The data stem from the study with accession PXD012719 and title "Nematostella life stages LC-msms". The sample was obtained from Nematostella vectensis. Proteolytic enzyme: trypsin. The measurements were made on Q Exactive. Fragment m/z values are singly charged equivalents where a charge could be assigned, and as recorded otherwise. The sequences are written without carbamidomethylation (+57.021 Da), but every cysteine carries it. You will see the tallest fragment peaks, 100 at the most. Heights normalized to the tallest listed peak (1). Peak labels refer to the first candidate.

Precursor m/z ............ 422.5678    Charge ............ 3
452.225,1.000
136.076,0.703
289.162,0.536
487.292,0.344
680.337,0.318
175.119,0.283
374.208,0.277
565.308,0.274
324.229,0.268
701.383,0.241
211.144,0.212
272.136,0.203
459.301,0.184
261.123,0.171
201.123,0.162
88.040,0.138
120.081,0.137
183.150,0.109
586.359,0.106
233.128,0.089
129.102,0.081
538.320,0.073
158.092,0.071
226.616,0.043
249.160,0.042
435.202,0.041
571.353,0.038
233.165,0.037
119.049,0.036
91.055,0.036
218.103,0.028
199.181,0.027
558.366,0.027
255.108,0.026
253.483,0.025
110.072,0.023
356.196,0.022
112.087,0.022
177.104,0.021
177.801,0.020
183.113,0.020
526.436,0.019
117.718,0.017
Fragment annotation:
88.040  D immonium
112.087  R-NH3 immonium
136.076  Y immonium
158.092  y1-NH3
175.119  y1
183.150  internal PL-CO
211.144  internal PL
218.103  y3-NH3++
226.616  y3++
233.128  a2
261.123  b2
272.136  y2-NH3
289.162  y2
324.229  internal PLL
356.196  b3-H2O
374.208  b3
435.202  y3-NH3
452.225  y3
487.292  b4
538.320  internal PLLVD
558.366  a5
565.308  y4
586.359  b5
680.337  y5
701.383  b6
Ranking: {"YPLLVDLYNR": "99%"}
Modified residues: none
Elemental formula: C60H92N14O16
Calculated mass: 1264.6816 Da
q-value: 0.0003
Protein match: Glutathione transferase (NEMVEDRAFT_v1g192646, A7SR87)
Protein positions: 185-194
Precursor neutral mass: 1264.682 Da
Order taken from the database: Y1-P2